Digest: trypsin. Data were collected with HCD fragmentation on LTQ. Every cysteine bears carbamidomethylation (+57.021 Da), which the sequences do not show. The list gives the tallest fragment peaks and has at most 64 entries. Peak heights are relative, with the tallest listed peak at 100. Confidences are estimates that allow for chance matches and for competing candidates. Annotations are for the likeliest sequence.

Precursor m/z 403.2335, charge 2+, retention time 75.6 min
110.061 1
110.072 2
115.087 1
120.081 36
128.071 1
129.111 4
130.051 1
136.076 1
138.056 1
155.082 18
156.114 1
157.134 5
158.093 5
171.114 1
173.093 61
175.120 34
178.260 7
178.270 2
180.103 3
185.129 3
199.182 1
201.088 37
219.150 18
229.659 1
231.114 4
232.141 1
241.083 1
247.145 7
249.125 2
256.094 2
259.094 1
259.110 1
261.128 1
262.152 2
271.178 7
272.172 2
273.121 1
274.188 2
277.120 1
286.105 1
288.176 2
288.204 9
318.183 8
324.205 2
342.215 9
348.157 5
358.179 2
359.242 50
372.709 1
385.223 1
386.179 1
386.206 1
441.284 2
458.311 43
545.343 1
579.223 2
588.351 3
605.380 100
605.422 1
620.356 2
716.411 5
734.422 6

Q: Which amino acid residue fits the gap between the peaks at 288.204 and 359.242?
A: Spacing 71.038 -> alanine (A), residue mass 71.037.

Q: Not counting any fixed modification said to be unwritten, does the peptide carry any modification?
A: The answer is no.

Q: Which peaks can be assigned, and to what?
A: {"175.120": "y1", "288.204": "y2", "359.242": "y3", "458.311": "y4", "229.659": "y4++", "605.380": "y5", "734.422": "y6", "201.088": "b2", "348.157": "b3", "158.093": "y1-NH3", "271.178": "y2-NH3", "342.215": "y3-NH3", "441.284": "y4-NH3", "588.351": "y5-NH3", "716.411": "y6-H2O", "173.093": "a2", "157.134": "int. AL-CO", "171.114": "int. VA", "185.129": "int. AL", "219.150": "int. FV-CO", "247.145": "int. FV", "249.125": "int. EF-CO", "259.110": "int. EF-H2O", "277.120": "int. EF", "318.183": "int. FVA", "120.081": "imm F"}

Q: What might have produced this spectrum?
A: AEFVALR, 99%

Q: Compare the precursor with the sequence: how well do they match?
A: The m/z calculates to 403.2320, so the error is +3.8 ppm.

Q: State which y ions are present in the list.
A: y1, y2, y3, y4, y5 and y6.

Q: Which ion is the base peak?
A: The peak at m/z 605.380 comes from y5, that is, the last 5 residues (FVALR), charge 1+.